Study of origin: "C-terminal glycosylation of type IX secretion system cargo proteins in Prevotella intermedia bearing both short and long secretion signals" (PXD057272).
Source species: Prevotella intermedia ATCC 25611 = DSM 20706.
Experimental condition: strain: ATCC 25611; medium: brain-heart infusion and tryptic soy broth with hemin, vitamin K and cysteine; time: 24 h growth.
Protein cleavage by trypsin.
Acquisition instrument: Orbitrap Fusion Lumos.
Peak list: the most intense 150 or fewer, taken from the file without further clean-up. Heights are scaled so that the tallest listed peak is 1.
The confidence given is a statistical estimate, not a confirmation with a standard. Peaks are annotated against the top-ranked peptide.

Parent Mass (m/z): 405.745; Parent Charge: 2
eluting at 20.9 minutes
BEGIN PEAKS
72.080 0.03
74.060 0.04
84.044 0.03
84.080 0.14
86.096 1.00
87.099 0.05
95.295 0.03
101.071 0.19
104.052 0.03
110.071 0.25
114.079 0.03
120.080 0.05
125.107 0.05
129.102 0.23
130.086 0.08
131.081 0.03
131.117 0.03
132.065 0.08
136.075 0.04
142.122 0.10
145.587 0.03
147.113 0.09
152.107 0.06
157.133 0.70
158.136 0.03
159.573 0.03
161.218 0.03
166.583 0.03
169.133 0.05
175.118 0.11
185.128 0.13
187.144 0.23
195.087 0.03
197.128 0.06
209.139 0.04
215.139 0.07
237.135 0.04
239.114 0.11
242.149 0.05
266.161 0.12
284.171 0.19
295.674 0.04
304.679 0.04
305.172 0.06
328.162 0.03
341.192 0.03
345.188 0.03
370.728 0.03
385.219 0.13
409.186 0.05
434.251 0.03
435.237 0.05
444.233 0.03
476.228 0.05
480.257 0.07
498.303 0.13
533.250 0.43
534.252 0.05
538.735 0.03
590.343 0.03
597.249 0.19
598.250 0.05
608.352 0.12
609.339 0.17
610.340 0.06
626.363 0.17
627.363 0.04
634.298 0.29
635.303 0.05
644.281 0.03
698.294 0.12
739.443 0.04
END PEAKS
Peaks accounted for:
74.060  Imm-T
84.044  Imm-Q-NH3
84.080  Imm-K-NH3
86.096  Imm-L/I
87.099  Imm-L/I iso1
101.071  Imm-Q
110.071  Imm-H
129.102  y1-H2O+
130.086  y1-NH3+
147.113  y1+
157.133  a2+
158.136  a2+ iso1
185.128  b2+
187.144  internal LT-CO
197.128  internal LT-H2O
215.139  internal LT
239.114  internal TH
242.149  internal LQ
266.161  y2-H2O+
284.171  y2+
304.679  y5-H2O++
305.172  y5-NH3++
385.219  y3+
480.257  internal QLTH
498.303  y4+
608.352  y5-H2O+
609.339  y5-NH3+
610.340  y5-NH3+ iso1
626.363  y5+
627.363  y5+ iso1
739.443  y6+
Best candidate: ALQLTHK (99%)
Elemental formula: C36H63N11O10 | Monoisotopic mass: 809.4759 Da | Intensity explained: 65% | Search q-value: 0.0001 | Neutral mass: 809.475 Da | Order not shown by the fragments: none